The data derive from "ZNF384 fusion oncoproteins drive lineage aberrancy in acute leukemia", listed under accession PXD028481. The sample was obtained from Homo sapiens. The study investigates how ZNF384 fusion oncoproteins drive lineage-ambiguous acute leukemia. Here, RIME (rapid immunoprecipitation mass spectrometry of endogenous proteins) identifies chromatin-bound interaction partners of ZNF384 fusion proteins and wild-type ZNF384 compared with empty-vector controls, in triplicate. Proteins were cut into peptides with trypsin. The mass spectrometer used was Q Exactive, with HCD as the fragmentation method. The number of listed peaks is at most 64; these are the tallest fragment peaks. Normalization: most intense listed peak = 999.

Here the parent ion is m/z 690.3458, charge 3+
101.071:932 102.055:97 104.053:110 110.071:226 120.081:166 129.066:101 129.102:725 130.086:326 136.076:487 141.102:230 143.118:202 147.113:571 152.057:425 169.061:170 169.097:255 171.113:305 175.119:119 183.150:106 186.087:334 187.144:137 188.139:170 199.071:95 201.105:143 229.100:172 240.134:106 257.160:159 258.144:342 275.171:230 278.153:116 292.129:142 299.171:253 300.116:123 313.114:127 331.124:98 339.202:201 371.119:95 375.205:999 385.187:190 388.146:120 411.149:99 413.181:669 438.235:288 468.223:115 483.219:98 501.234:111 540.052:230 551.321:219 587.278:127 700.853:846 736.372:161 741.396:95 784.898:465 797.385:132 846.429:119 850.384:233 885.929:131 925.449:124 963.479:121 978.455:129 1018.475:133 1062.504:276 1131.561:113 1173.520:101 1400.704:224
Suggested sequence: LGQSDPAPLQHQMDIYQK (prob. 0.99)
Modified residues: none
Molecular formula: C90H141N25O29S
Precursor error: +5.2 ppm
Cleavages seen: 12 of 17
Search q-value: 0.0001
Order taken from the database: L1-G2, S4-D5, P8-Q10, M13-D14
Annotated peaks: 101.071 [Imm-Q] | 700.853 [y11^2] | 129.102 [y1-H2O] | 147.113 [y1] | 136.076 [Imm-Y] | 784.898 [y13^2] | 258.144 [y2-NH3] | 186.087 [int(GQ)] | 130.086 [y1-NH3] | 171.113 [b2] | 438.235 [y3] | 1062.504 [y8] | 169.097 [int(PA)] | 299.171 [b3] | 275.171 [y2] | 141.102 [int(PA-CO)] | 110.071 [Imm-H] | 1400.704 [y11] | 551.321 [y4] | 143.118 [a2] | 339.202 [int(PLQ)] | 736.372 [y12^2] | 257.160 [y2-H2O] | 292.129 [int(YQ)] | 797.385 [y6] | 885.929 [y15^2] | 313.114 [int(QSD-H2O)] | 925.449 [y7] | 388.146 [int(GQSD)] | 501.234 [b5] | 104.053 [Imm-M] | 483.219 [b5-H2O] | 331.124 [int(QSD)]